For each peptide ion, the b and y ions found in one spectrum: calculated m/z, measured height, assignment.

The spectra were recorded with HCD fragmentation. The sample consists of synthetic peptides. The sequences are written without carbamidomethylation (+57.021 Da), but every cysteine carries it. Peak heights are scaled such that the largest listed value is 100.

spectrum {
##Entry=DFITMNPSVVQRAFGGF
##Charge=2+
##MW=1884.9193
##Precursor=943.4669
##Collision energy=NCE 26
# Peak m/z;Rel. Int. [%];Ion
166.086;4.0;y1
223.108;3.0;y2
263.103;25.0;b2
280.129;4.0;y3
376.187;16.0;b3
427.198;6.0;y4
477.234;25.0;b4
498.235;3.0;y5
582.812;8.0;y11²⁺
608.275;8.0;b5
639.833;5.0;y12²⁺
654.336;11.0;y6
722.318;13.0;b6
730.372;4.0;b13²⁺
755.877;4.0;y14²⁺
782.394;14.0;y7
803.906;3.0;b14²⁺
812.419;4.0;y15²⁺
860.927;4.0;b16²⁺
881.463;29.0;y8
906.403;1.0;b8
980.531;6.0;y9
1005.471;3.0;b9
1067.563;6.0;y10
1104.539;2.0;b10
1164.616;100.0;y11
1278.659;42.0;y12
1388.699;2.0;b12
1409.699;11.0;y13
1459.736;6.0;b13
1510.747;12.0;y14
1606.805;1.0;b14
}

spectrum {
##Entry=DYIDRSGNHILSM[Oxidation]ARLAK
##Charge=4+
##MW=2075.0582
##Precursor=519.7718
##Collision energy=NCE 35
# Peak m/z;Rel. Int. [%];Ion
147.113;85.9;y1
218.150;9.0;y2
279.098;51.3;b2
279.690;2.6;y5²⁺
331.234;6.4;y3
353.207;5.1;y6²⁺
385.894;26.9;y10³⁺
391.188;44.9;b10³⁺
392.182;3.8;b3
396.723;28.2;y7²⁺
423.908;3.8;y11³⁺
453.266;100.0;y8²⁺
487.335;6.4;y4
509.808;42.3;y9²⁺
523.960;16.7;y14³⁺
529.736;88.5;b9²⁺
558.372;12.8;y5
562.302;42.3;y15³⁺
578.337;9.0;y10²⁺
582.618;11.5;b15³⁺
586.278;20.5;b10²⁺
599.997;97.4;y16³⁺
620.312;12.8;b16³⁺
642.820;7.7;b11²⁺
643.992;17.9;b17³⁺
654.351;3.8;y17³⁺
663.869;5.1;y12²⁺
705.408;9.0;y6
792.440;39.7;y7
807.363;9.0;b7
905.524;32.1;y8
921.406;53.9;b8
1018.608;3.8;y9
1058.465;9.0;b9
}

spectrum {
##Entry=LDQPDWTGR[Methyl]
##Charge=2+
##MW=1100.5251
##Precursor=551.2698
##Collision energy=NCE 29
# Peak m/z;Rel. Int. [%];Ion
189.135;1.0;y1
229.118;11.0;b2
246.156;5.0;y2
347.204;11.0;y3
357.177;10.0;b3
373.185;12.0;y6²⁺
437.214;1.0;y7²⁺
533.283;14.0;y4
648.310;9.0;y5
745.363;100.0;y6
856.384;7.0;b7
873.421;5.0;y7
988.448;6.0;y8
}

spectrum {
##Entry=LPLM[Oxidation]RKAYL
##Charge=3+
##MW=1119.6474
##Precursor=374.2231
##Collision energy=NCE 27
# Peak m/z;Rel. Int. [%];Ion
132.102;9.0;y1
211.144;9.0;b2
295.165;12.0;y2
399.221;6.0;y6²⁺
413.752;1.0;b7²⁺
455.763;21.0;y7²⁺
495.284;8.0;b8²⁺
504.289;100.0;y8²⁺
650.398;4.0;y5
797.434;11.0;y6
910.518;7.0;y7
}

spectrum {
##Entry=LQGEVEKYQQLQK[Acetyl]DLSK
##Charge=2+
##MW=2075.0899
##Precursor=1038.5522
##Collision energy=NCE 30
# Peak m/z;Rel. Int. [%];Ion
147.113;22.0;y1
234.145;45.0;y2
242.150;91.0;b2
299.171;30.0;b3
347.229;79.0;y3
428.214;79.0;b4
462.256;98.0;y4
527.282;26.0;b5
632.361;44.0;y5
656.325;30.0;b6
760.420;45.0;y6
784.420;29.0;b7
917.981;100.0;y15²⁺
947.483;35.0;b8
1001.563;37.0;y8
1075.542;45.0;b9
1129.621;80.0;y9
1292.684;84.0;y10
1316.684;26.0;b11
}

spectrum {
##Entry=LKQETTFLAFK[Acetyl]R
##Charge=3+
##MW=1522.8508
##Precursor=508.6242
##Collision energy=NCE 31
# Peak m/z;Rel. Int. [%];Ion
175.119;8.0;y1
242.186;2.0;b2
246.650;5.0;y3²⁺
282.169;6.0;y4²⁺
338.711;2.0;y5²⁺
345.224;10.0;y2
370.245;2.0;b3
424.729;1.0;b7²⁺
492.293;48.0;y3
499.287;1.0;b4
563.330;100.0;y4
600.335;2.0;b5
676.414;39.0;y5
701.383;7.0;b6
823.482;10.0;y6
848.451;17.0;b7
924.530;1.0;y7
961.535;3.0;b8
}